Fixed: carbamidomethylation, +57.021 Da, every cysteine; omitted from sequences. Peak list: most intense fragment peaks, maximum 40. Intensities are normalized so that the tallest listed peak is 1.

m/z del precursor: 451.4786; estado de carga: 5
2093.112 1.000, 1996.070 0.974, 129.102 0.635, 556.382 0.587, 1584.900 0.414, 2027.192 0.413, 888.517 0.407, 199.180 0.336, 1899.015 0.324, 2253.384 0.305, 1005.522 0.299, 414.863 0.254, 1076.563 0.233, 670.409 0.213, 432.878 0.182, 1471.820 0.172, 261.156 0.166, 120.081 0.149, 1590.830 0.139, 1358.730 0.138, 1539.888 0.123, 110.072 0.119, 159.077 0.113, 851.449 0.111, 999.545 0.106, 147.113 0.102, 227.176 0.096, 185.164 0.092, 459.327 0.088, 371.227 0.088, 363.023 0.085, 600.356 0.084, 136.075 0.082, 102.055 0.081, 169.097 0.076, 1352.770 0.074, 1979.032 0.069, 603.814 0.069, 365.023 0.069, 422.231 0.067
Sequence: LITKAVSASKERGGVSLPALKK
Confidence in the match: tentative, 60%
Also possible: something unlisted, tentative, 40%
Annotation: 102.055: imm(E), 129.102: y1-H2O, 147.113: y1, 199.180: a2, 227.176: b2, 459.327: y4, 556.382: y5, 1584.900: b16, 2027.192: y20

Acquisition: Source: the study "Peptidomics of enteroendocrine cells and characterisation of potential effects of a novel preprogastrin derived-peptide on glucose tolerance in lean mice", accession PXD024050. The sample under study is from Mus musculus. Protease digestion: not performed. The instrument used was Q Exactive.